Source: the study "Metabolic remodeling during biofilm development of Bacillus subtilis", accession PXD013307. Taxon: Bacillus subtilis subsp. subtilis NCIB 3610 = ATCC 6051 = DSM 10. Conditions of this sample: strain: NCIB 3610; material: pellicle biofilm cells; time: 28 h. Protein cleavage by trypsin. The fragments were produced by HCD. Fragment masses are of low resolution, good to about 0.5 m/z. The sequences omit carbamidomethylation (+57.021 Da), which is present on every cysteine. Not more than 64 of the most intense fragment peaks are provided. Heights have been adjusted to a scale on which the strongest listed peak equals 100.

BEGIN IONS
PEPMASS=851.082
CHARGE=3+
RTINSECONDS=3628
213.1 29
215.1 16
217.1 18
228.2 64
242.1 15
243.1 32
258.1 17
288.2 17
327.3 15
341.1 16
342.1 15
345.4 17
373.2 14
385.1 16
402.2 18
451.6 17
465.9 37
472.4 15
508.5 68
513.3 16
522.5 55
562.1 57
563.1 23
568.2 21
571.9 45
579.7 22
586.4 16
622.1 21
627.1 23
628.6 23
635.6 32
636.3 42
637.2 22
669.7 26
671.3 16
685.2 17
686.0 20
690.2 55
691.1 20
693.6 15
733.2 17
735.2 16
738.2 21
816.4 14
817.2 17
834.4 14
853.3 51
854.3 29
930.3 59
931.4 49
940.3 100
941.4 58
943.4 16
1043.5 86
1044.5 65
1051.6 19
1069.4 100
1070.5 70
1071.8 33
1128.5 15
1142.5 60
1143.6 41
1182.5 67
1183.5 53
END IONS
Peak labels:
m/z 288.2: y2
m/z 385.1: y3-NH3
m/z 402.2: y3
m/z 465.9: b8^2+
m/z 522.5: b9^2+
m/z 562.1: y4
m/z 563.1: y4 iso1
m/z 568.2: b5
m/z 571.9: b10^2+
m/z 636.3: b11^2+
m/z 685.2: b12^2+
m/z 690.2: y5
m/z 691.1: y5 iso1
m/z 816.4: b7
m/z 853.3: y6
m/z 854.3: y6 iso1
m/z 930.3: b8
m/z 940.3: y7
m/z 941.4: y7 iso1
m/z 1043.5: b9
m/z 1044.5: b9 iso1
m/z 1069.4: y8
m/z 1070.5: y8 iso1
m/z 1142.5: b10
m/z 1143.6: b10 iso1
m/z 1182.5: y9
m/z 1183.5: y9 iso1
Interpretation: ISDDHTFNIVQVLESYQCNIR
Confidence: very high
Chemical formula: C110H171N31O37S | Theoretical neutral mass: 2550.2173 Da | Matched intensity: 60% | Protein match: Stress response protein YhaX (yhaX, O07539) | Residues: 84-104 | Order not shown by the fragments: I1-H5, T6-F7, I20-R21